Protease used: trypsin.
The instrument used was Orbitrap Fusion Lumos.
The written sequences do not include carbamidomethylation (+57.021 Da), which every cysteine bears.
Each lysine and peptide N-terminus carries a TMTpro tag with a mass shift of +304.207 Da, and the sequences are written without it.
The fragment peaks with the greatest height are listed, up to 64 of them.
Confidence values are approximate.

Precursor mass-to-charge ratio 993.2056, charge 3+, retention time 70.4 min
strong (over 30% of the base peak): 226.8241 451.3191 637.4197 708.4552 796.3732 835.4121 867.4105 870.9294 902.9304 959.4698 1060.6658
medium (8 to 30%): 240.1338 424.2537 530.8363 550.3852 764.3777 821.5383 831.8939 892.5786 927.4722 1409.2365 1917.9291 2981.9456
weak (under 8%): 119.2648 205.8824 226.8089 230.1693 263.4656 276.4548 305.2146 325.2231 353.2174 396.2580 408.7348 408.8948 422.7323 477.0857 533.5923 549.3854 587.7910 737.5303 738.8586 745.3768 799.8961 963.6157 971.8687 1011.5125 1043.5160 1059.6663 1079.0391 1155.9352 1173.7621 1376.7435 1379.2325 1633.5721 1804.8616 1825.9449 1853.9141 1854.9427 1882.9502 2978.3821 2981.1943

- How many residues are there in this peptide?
  Peptide length = 26 residues.

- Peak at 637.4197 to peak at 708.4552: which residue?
  A difference of 71.0355 is observed; it matches alanine (A), residue mass 71.0371.

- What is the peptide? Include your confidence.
  GGGRPDM(ox)AQAGGTDAAALPAALASVK (confidence 99%)

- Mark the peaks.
  b17²⁺ (902.9304) | y8 (1060.6658) | b16²⁺ (867.4105) | b18²⁺ (959.4698) | y3 (637.4197) | y1 (451.3191) | b14²⁺ (796.3732) | y4 (708.4552) | y5 (821.5383) | y2 (550.3852) | b15²⁺ (831.8939) | y8²⁺ (530.8363) | y6 (892.5786) | int. PAALA (424.2537) | b18 (1917.9291) | int. PAA (240.1338) | precursor-CH4SO³⁺ (971.8687) | b21²⁺ (1079.0391) | y7 (963.6157) | int. AALP (353.2174) | b6²⁺ (422.7323) | b20²⁺ (1043.5160) | b17 (1804.8616) | b13²⁺ (738.8586) | intact tag (305.2146)